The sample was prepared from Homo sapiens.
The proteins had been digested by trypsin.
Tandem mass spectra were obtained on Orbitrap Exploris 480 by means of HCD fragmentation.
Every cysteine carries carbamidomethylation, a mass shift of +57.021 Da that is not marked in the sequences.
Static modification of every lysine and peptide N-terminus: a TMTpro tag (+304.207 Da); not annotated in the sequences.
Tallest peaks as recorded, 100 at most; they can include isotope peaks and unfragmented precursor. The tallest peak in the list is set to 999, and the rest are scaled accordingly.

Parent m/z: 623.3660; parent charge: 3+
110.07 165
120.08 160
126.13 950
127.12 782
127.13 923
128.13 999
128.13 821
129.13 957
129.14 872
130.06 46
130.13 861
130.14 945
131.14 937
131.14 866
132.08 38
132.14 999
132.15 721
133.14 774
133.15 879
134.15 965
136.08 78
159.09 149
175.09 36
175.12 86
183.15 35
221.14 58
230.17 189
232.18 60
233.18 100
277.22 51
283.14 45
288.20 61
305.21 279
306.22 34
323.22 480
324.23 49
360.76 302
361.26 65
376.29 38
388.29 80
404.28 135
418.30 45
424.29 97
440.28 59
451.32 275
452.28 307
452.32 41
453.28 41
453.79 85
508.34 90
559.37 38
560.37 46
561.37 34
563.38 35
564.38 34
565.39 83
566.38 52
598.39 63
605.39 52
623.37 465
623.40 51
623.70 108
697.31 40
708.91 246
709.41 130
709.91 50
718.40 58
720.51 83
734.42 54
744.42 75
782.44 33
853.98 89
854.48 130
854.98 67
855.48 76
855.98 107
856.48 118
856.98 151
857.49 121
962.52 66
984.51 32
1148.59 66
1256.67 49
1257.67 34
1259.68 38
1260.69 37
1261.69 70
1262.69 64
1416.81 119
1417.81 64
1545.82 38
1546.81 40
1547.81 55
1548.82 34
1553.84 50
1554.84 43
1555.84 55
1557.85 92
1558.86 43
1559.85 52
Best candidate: FPGQLN[Deamidated]ADLRK - firm
Mods: deamidation on N6
Mass error: -2.7 ppm
Matched intensity: 79%
Backbone bonds with an ion: 5 of 10
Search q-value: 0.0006
Order not fixed by the main ion series: P2-Q4, L5-N6, A7-D8, L9-R10
Ion assignments: 120.08 (imm F); 126.13 (reporter); 127.12 (reporter); 127.13 (reporter); 128.13 (reporter); 128.13 (reporter); 129.13 (reporter); 129.14 (reporter); 130.13 (reporter); 130.14 (reporter); 131.14 (reporter); 131.14 (reporter); 132.14 (reporter); 132.15 (reporter); 133.14 (reporter); 133.15 (reporter); 134.15 (reporter); 283.14 (internal PGQ); 305.21 (whole tag); 306.22 (whole tag isotope); 360.76 (y3(2+)); 361.26 (y3(2+) isotope); 424.29 (a1); 451.32 (y1); 452.28 (b1); 452.32 (y1 isotope); 453.28 (b1 isotope); 453.79 (y5(2+)); 623.37 (prec(3+)); 623.70 (prec(3+) isotope); 708.91 (y10(2+)); 709.41 (y10(2+) isotope); 709.91 (y10(2+) 2nd isotope); 720.51 (y3); 734.42 (b4); 962.52 (b6); 1148.59 (b8); 1416.81 (y10); 1417.81 (y10 isotope)